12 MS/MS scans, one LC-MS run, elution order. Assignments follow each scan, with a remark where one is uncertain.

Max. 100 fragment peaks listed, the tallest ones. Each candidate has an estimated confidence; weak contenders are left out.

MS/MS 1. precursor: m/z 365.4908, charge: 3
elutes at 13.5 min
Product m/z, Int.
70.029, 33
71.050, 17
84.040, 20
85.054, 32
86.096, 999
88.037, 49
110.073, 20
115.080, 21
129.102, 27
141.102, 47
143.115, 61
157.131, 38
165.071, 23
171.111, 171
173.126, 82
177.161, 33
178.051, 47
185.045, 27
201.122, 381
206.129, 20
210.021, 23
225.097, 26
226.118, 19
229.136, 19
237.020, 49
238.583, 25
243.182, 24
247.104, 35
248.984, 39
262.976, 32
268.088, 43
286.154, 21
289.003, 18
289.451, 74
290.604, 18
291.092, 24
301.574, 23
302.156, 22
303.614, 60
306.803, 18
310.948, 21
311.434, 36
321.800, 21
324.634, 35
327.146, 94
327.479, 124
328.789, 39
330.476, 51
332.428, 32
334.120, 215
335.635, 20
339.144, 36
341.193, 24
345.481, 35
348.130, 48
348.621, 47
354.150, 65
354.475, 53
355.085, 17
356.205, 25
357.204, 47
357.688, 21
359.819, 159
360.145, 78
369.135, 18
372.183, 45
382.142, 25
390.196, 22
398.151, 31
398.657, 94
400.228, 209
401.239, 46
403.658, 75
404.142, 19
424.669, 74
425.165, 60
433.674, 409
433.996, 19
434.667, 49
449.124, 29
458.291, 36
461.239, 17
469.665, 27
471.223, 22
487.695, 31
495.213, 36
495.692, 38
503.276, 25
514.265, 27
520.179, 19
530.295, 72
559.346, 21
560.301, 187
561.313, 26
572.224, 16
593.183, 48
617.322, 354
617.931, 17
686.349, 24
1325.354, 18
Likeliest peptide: no reliable match

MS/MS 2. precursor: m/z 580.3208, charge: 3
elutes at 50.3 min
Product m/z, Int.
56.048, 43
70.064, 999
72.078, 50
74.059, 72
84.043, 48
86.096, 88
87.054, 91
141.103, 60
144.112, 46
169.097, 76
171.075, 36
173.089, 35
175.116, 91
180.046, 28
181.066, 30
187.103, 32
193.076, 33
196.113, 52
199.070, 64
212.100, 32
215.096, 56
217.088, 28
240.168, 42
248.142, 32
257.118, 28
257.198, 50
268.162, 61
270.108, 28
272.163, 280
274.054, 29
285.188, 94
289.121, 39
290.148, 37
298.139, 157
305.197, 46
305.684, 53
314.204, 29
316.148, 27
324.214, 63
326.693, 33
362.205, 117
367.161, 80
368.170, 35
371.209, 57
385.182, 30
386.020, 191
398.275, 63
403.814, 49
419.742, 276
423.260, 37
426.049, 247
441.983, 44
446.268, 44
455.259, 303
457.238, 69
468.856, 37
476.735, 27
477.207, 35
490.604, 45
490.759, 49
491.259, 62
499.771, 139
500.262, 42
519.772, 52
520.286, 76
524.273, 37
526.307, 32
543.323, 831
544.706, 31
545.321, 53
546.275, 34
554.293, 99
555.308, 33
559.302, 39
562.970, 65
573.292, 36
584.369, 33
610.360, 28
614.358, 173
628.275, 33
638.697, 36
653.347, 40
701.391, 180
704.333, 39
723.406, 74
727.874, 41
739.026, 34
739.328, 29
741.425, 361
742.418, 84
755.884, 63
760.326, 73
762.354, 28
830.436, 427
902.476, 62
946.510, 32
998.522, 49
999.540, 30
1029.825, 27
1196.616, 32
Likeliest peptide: K[Carbamyl]IIGATNPAESAPGTIR, probability 85%
Residues the ladder does not order: K1-I2, G4-N7, G14-I16
Identified fragments:
70.064,imm. P
543.323,y5
830.436,y8
741.425,b7
455.259,b9(2+)
272.163,y5(2+)
419.742,b8(2+)
701.391,y7
614.358,y6
298.139,int. PAE
499.771,y10(2+)
362.205,b7-H2O(2+)
554.293,b11-H2O(2+)
285.188,b2
175.116,y1
87.054,imm. N
86.096,imm. L/I
169.097,int. PA
723.406,b7-H2O
74.059,imm. T
398.275,b3
491.259,y10-NH3(2+)
268.162,b2-NH3
141.103,int. PA-CO
305.684,b6-NH3(2+)
257.198,a2
998.522,y10
490.759,y10-H2O(2+)
84.043,imm. E-H2O
144.112,a1
446.268,y4
727.874,y15(2+)
173.089,int. AT
526.307,y5-NH3
1196.616,b12
212.100,int. NP
610.360,b6-NH3

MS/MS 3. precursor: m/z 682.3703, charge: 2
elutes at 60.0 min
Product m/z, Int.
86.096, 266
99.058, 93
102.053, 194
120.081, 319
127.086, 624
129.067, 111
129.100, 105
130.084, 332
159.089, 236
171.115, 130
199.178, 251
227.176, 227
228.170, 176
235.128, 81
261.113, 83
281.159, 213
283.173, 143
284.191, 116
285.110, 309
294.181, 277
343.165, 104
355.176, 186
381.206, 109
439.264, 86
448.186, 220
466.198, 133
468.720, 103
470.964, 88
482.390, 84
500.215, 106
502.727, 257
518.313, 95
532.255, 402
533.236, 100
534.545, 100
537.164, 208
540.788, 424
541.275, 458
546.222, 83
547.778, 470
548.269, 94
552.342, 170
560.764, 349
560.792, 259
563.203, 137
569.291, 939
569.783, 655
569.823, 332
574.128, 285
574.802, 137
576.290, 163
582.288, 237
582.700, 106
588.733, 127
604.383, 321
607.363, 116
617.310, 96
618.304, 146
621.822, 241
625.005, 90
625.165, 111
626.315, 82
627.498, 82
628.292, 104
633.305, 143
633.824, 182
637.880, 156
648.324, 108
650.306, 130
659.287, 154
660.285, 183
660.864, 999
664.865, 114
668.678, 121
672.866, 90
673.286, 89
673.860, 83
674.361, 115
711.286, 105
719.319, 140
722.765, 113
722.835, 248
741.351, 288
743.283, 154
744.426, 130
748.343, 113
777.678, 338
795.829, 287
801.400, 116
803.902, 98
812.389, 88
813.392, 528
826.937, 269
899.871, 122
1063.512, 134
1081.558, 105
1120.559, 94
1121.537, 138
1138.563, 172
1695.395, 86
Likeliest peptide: ILGPK[Carbamyl]ASC[Carbamidomethyl]ISFK, probability 90%
Residues the ladder does not order: P4-K5, S7-I9, F11-K12
Identified fragments:
569.291,y10(2+)
540.788,y9(2+)
532.255,y9-NH3(2+)
130.084,y1-NH3
120.081,imm. F
741.351,y6
294.181,y2
86.096,imm. L/I
199.178,a2
227.176,b2
448.186,int. SC[Carbamidomethyl]IS
552.342,b5
1063.512,y9-NH3
674.361,precursor-NH3(2+) iso1
381.206,y3
617.310,y11-NH3(2+)
1120.559,y10-NH3
812.389,y7
439.264,int. LGPK[Carbamyl]
673.860,precursor-NH3(2+)

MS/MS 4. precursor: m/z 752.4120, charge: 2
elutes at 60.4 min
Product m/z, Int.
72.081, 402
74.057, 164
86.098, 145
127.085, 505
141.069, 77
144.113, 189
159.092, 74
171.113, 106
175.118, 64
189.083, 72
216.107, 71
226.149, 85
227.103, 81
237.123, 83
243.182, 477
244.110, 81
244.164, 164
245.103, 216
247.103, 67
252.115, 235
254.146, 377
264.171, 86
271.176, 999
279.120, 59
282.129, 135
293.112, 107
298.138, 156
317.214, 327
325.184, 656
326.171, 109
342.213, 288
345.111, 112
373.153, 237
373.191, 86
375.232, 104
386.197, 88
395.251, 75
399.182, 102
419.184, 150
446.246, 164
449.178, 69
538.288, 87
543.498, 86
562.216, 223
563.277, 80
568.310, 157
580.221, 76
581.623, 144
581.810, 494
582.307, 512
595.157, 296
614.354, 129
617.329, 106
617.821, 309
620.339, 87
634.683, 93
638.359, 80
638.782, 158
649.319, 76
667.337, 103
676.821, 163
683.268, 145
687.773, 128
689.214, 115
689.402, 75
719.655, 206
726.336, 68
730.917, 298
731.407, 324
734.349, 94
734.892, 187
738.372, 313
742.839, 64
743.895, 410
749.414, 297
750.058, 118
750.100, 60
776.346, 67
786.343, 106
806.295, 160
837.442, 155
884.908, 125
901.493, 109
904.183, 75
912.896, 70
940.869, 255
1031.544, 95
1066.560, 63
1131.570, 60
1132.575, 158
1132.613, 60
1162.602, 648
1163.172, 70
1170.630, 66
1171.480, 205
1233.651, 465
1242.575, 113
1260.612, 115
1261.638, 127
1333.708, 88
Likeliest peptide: K[Carbamyl]VAPEVVAEYTVR, probability 90%
Residues the ladder does not order: K1-V2, P4-E5, E9-Y10, T11-V12
Identified fragments:
271.176,b2
325.184,b3-NH3
1162.602,y10
582.307,y10(2+) iso1
581.810,y10(2+)
243.182,a2
1233.651,y11
743.895,precursor-NH3(2+)
72.081,imm. V
254.146,b2-NH3
738.372,y6
749.414,b7-NH3
342.213,b3
144.113,a1
568.310,b5
298.138,int. APE
837.442,y7
326.171,int. PEV
617.329,y11(2+)
375.232,y3
667.337,y5
649.319,y5-H2O
175.118,y1

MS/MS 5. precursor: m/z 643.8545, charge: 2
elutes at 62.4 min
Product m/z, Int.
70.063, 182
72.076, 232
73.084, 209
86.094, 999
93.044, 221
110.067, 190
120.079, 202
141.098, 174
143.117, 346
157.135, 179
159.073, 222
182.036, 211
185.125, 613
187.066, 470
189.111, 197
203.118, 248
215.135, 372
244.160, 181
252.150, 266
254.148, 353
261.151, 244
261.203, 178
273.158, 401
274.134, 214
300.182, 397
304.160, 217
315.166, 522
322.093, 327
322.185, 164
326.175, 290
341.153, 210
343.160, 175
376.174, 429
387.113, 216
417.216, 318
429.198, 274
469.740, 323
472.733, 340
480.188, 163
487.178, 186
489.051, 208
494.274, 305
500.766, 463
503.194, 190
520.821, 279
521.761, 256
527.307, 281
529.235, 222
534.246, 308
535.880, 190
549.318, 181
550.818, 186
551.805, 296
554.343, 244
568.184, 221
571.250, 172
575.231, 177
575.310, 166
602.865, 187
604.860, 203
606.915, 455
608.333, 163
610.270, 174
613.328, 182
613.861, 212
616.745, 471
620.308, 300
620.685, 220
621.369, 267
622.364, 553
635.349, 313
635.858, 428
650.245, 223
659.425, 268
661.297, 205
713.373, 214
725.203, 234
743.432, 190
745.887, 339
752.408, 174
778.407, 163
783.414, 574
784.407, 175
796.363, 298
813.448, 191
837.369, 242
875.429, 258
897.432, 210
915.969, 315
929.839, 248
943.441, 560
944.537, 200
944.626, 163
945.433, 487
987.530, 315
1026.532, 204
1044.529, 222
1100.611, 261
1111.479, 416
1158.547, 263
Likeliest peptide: no confident match

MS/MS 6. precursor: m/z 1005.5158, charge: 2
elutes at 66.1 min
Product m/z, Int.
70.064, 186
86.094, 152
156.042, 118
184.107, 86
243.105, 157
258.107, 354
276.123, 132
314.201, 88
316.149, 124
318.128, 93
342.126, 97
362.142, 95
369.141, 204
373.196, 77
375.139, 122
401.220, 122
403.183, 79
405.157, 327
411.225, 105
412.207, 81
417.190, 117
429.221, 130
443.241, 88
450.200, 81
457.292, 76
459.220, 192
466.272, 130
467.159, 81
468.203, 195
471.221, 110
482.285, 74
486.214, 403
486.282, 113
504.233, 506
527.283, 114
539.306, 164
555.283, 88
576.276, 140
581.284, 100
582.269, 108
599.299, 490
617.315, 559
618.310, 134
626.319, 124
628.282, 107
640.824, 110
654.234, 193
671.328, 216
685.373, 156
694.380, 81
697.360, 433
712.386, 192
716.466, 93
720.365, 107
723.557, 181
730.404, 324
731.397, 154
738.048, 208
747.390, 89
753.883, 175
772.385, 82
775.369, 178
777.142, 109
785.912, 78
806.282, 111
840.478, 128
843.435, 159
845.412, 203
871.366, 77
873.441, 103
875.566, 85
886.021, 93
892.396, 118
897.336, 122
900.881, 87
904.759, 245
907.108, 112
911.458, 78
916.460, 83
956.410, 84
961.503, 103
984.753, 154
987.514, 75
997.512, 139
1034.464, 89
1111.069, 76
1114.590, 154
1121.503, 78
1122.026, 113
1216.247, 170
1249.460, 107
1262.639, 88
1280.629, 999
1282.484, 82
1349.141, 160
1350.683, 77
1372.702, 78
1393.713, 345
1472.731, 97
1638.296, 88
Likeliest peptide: STSEVILPNSENTVGGHLR, probability 90%
Residues the ladder does not order: S1-T2, P8-V14, G16-R19
Identified fragments:
1280.629,y12
617.315,b6
504.233,b5
599.299,b6-H2O
697.360,y13(2+)
486.214,b5-H2O
258.107,b3-H2O
1393.713,y13
405.157,b4
730.404,b7
712.386,b7-H2O
70.064,imm. P
539.306,y5
86.094,imm. L/I
276.123,b3
316.149,int. SEV
640.824,y12(2+)
318.128,int. TSE
1262.639,y12-H2O
911.458,y17(2+)
482.285,y4

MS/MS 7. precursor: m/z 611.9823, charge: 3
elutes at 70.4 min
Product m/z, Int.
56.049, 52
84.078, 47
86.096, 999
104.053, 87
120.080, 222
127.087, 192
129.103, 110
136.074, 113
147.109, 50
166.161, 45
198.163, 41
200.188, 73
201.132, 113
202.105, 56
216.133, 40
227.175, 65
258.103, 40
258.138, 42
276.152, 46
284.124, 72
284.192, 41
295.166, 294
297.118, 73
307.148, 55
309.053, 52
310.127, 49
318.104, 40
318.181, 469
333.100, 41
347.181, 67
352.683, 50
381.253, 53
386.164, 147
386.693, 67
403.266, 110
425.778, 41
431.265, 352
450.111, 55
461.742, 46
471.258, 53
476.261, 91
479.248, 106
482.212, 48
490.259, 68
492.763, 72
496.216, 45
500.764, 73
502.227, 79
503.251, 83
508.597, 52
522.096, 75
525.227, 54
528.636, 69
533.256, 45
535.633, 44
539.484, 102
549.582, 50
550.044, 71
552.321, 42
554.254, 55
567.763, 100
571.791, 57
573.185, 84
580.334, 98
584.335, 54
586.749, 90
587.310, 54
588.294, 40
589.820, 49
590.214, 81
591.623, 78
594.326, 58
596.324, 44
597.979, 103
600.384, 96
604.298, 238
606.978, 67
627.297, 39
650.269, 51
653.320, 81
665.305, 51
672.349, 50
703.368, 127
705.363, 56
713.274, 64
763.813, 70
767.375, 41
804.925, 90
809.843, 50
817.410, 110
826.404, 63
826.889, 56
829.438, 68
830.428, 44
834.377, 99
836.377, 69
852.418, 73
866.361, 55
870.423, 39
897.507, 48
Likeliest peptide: LSKEEIEK[Carbamyl]MVQEAEK, probability 40%
Identified fragments:
86.096,imm. L/I
604.298,y5
703.368,y6
817.410,y13(2+)
129.103,y1-H2O
104.053,imm. M
503.251,y8(2+)
852.418,y14-NH3(2+)
500.764,b8(2+)
829.438,b7
587.310,b5
276.152,y2

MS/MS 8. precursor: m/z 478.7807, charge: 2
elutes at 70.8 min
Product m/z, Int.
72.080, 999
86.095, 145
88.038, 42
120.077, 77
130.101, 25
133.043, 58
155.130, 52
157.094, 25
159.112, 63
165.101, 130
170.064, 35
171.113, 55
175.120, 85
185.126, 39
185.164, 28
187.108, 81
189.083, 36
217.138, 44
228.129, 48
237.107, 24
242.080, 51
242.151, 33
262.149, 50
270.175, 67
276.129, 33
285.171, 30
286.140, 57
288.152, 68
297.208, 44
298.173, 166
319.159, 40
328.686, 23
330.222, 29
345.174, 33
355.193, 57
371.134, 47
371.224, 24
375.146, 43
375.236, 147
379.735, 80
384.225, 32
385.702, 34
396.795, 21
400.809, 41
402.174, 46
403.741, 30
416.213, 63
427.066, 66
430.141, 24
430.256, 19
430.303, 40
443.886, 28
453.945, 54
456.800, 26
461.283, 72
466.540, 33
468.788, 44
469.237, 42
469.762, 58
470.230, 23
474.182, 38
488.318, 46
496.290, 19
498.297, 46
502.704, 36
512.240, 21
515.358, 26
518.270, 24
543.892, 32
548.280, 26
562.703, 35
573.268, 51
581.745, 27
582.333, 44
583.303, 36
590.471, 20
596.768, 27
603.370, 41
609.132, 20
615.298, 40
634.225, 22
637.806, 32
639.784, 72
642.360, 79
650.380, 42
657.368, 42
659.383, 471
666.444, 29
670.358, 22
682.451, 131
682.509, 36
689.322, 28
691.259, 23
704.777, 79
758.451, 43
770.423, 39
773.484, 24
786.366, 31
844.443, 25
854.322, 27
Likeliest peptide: [Formyl]-GLVGNIISR, probability 90%
Residues the ladder does not order: G1-L2
Identified fragments:
72.080,imm. V
659.383,y6
298.173,b3
375.236,y3
86.095,imm. L/I
175.120,y1
379.735,y7(2+)
642.360,y6-NH3
355.193,b4
171.113,a2
262.149,y2
488.318,y4
582.333,b6
758.451,y7
469.237,b5
384.225,int. LVGN

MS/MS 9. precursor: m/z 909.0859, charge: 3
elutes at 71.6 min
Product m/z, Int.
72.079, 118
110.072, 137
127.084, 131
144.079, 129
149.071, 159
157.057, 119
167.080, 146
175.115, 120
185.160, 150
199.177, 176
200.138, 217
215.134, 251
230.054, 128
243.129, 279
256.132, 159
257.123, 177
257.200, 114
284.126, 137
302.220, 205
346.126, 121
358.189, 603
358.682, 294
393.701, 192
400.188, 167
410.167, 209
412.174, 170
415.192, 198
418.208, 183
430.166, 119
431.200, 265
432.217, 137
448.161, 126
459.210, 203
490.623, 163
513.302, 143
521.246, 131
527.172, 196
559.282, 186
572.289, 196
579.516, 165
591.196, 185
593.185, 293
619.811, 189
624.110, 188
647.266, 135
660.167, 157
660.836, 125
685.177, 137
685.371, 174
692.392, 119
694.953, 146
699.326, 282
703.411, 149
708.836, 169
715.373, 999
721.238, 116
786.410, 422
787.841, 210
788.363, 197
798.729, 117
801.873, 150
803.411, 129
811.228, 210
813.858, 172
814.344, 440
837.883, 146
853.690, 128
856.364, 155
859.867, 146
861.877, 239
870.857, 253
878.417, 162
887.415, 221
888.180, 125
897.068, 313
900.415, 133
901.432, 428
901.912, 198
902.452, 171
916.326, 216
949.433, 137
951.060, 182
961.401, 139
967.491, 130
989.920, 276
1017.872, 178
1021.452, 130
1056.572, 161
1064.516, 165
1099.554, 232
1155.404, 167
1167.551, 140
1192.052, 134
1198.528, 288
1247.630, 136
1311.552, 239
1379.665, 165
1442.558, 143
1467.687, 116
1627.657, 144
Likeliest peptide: LTEDILK[Carbamyl]ENPSMC[Carbamidomethyl]SYDAPSINER, probability 90%
Residues the ladder does not order: L1-D4, K7-E8, P10-M12, C13-S14, P18-I20, N21-R23
Identified fragments:
715.373,y6
358.189,y6(2+)
901.432,y8
786.410,y7
699.326,b12-NH3(2+)
870.857,y15(2+)
1311.552,y11
861.877,y15-H2O(2+)
1099.554,b9
459.210,b4
415.192,int. K[Carbamyl]EN
572.289,b5
393.701,y7(2+)
418.208,y3
685.371,b6
813.858,y14(2+)
400.188,y3-H2O
1064.516,y9
513.302,int. DILK[Carbamyl]
961.401,b16-H2O(2+)
967.491,b8-H2O

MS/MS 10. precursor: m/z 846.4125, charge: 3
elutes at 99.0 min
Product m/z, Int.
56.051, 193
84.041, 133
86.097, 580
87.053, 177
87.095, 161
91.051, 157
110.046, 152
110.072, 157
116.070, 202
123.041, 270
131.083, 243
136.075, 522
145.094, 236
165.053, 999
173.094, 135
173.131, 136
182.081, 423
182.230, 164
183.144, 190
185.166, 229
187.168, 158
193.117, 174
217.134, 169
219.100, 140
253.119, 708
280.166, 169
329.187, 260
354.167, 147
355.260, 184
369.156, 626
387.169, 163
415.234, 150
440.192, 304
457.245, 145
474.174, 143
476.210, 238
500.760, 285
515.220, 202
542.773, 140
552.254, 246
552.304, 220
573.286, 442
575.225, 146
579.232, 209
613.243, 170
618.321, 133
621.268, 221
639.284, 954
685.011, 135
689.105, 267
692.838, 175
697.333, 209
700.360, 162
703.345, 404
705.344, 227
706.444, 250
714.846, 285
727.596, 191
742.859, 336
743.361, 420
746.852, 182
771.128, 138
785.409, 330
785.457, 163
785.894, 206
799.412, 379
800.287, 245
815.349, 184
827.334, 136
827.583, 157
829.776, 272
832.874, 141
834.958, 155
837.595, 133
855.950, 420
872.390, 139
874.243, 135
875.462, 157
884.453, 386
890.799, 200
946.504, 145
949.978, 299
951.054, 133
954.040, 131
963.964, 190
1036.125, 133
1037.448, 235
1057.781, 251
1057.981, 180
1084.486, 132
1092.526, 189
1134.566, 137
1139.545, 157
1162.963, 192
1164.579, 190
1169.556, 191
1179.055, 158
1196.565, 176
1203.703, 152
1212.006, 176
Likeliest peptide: IHHTDVPLSYYTGILGMPGMTAY, probability 99%
Residues the ladder does not order: I1-V6, P7-L8, Y10-G13, P18-M20
Identified fragments:
639.284,y6
253.119,y2
86.097,imm. L/I
136.075,imm. Y
573.286,b10-H2O(2+)
182.081,y1
743.361,b13(2+) iso1
855.950,b15(2+)
703.345,b6
884.453,b16(2+)
799.412,b14(2+)
742.859,b13(2+)
949.978,b17(2+)
500.760,b9(2+)
705.344,b12-H2O(2+)
621.268,y6-H2O
1169.556,b22-H2O(2+)
1092.526,b20(2+)
387.169,int. PGMT
875.462,b16-H2O(2+)
110.072,imm. H
415.234,int. ILGM
354.167,y3
457.245,b8(2+)
827.334,y8

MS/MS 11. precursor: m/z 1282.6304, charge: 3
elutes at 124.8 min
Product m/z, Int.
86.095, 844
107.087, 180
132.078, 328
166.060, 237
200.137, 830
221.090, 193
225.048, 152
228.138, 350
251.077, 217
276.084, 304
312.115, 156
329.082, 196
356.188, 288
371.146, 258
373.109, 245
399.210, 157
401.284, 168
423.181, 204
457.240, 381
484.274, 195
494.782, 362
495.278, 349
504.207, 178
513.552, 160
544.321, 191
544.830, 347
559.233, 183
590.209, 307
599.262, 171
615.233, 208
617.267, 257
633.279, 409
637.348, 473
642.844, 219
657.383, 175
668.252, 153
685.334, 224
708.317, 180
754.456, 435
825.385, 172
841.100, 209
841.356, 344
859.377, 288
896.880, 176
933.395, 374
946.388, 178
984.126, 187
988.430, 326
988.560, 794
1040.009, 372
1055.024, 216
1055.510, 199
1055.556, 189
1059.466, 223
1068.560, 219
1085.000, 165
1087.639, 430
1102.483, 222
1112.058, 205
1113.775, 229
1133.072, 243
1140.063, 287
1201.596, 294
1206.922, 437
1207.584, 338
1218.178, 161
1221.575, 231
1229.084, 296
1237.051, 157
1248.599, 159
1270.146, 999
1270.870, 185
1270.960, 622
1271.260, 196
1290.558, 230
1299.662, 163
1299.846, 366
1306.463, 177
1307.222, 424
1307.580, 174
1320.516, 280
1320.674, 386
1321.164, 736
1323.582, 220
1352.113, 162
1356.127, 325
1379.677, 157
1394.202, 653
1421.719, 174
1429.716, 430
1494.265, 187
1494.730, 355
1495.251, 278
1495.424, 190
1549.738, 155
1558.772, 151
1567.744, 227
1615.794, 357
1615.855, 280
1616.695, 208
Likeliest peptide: NIQTC[Carbamidomethyl]LEEAFTPFGISDWN[Deamidated]SLFWVPHPGGAAILR selected as M+1, probability 65%; or NIQTC[Carbamidomethyl]LEEAFTPFGISDWNSLFWVPHPGGAAILR selected as M+2, probability 25%
Deamidation and a 13C precursor both add about 1 Da.
Identified fragments for the leading candidate:
86.095,imm. L/I
200.137,a2
988.560,y10
637.348,y12(2+)
754.456,y8
1087.639,y11
457.240,b4
494.782,y10(2+)
228.138,b2
988.430,b8
859.377,b7
356.188,b3
617.267,b5
1290.558,b11-NH3
1059.466,b9
544.321,y11(2+)
504.207,int. TC[Carbamidomethyl]LE
1307.580,b11
599.262,b5-H2O
401.284,y3
1549.738,y28-NH3(2+)

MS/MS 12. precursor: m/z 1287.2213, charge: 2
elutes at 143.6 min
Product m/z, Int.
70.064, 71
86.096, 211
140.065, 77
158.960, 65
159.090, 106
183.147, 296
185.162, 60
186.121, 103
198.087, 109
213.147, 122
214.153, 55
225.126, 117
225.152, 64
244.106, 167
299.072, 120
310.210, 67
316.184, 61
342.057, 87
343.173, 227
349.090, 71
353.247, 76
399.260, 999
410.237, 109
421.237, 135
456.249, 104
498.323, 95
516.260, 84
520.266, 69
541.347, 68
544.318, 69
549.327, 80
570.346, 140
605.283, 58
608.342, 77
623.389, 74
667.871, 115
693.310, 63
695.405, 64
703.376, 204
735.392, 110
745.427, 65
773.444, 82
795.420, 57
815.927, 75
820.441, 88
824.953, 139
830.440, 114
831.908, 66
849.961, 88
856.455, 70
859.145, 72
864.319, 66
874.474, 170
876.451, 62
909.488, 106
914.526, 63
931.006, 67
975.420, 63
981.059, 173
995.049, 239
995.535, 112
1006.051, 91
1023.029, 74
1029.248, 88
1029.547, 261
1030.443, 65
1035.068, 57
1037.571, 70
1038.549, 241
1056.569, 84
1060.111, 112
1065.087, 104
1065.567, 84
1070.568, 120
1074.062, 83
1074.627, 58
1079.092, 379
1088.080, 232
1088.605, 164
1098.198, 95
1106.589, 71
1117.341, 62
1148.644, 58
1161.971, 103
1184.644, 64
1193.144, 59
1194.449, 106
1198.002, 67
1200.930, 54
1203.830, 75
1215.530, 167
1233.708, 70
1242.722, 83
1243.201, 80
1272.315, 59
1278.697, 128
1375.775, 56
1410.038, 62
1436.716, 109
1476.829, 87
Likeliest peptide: WGVLLGFGPGLTVETVVLQSVPIVA, carrying a sodium ion in place of a proton (+21.982 Da) at an undetermined site, probability 40%
Identified fragments:
399.260,y4
343.173,b3
86.096,imm. L/I
244.106,b2
1278.697,precursor-NH3(2+)
830.440,b8
909.488,b9-H2O
159.090,imm. W
456.249,b4
498.323,y5
1476.829,y14
773.444,b7
608.342,b6-H2O
70.064,imm. P
310.210,int. VPI
695.405,y7-H2O
1375.775,y13

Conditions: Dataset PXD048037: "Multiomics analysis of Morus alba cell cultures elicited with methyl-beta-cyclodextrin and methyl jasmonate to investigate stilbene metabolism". The sample was obtained from Morus alba. Sample conditions: material: suspension culture cells; extract: total protein, phenol extraction, tryptic digest. The peptides come from proteins digested with trypsin. Spectra were recorded on 6550 iFunnel Q-TOF LC/MS using CID fragmentation.